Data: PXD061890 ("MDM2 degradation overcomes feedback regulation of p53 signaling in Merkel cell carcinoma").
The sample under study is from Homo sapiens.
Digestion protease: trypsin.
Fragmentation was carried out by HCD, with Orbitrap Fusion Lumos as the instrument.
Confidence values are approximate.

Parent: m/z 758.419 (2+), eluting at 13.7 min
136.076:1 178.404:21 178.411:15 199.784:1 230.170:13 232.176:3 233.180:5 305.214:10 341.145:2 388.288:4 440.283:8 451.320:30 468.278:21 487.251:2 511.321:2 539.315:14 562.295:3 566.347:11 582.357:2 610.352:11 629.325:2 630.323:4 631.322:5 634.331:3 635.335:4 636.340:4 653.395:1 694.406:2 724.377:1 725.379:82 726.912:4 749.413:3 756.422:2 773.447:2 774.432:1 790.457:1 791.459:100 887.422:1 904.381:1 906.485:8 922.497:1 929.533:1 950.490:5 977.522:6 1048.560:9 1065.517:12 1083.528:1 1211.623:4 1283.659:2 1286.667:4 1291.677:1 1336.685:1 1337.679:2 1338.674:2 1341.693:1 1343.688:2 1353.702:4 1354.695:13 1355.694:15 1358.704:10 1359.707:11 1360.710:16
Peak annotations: 791.459 (y4), 725.379 (b4), 451.320 (y1), 468.278 (b1), 539.315 (b2), 1065.517 (b7), 610.352 (b3), 566.347 (y2), 305.214 (tag ion), 1048.560 (y7), 906.485 (y5), 440.283 (a1), 977.522 (y6), 950.490 (b6), 749.413 (precursor-H2O++), 694.406 (y3), 341.145 (internal DPQ), 511.321 (a2), 773.447 (y4-H2O), 582.357 (a3), 136.076 (imm. Y), 774.432 (y4-NH3), 922.497 (a6)
Assignment: (tmtpro)-YAADPQDK(tmtpro)
Certainty: very strong, 99%
Calculated mass: 1514.8226 Da
Cleavages seen: 7 of 7
Species: Homo sapiens
Precursor neutral mass: 1514.823 Da
Order taken from the database: none